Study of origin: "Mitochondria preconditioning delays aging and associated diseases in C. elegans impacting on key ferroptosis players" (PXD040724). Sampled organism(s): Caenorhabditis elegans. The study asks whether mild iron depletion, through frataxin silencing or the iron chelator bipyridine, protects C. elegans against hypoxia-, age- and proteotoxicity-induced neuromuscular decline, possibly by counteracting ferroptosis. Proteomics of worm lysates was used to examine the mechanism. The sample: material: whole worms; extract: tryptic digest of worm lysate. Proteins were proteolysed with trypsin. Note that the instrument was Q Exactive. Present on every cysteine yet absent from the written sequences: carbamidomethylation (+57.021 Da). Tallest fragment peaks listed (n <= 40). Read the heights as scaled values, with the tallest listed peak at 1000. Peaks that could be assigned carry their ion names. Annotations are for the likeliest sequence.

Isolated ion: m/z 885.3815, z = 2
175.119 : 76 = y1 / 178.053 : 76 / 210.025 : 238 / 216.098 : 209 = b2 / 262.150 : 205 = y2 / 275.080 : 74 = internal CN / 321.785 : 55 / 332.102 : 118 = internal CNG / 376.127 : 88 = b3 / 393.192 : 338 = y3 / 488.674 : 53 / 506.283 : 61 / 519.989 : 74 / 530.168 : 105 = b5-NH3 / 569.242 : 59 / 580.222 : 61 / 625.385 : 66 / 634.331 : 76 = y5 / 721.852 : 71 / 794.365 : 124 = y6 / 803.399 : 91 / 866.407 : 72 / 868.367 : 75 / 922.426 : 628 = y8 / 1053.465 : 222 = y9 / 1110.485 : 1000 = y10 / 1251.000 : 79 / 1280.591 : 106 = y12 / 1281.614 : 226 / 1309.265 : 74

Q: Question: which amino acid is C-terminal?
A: Arginine (R).

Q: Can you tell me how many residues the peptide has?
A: It has 16 residues.

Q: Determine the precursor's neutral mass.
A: The calculation (m/z − 1.00728) × 2 returns 1768.748 Da.

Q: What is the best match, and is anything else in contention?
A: SQCNGLGMGACQIMSR (99%)

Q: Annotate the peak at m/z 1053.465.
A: m/z: 1053.465 | Ion: y9 | Description: the last 9 residues (MGACQIMSR), charge 1+

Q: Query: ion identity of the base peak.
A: The ion at m/z 1110.485 is y10, corresponding to the last 10 residues (GMGACQIMSR), charge 1+.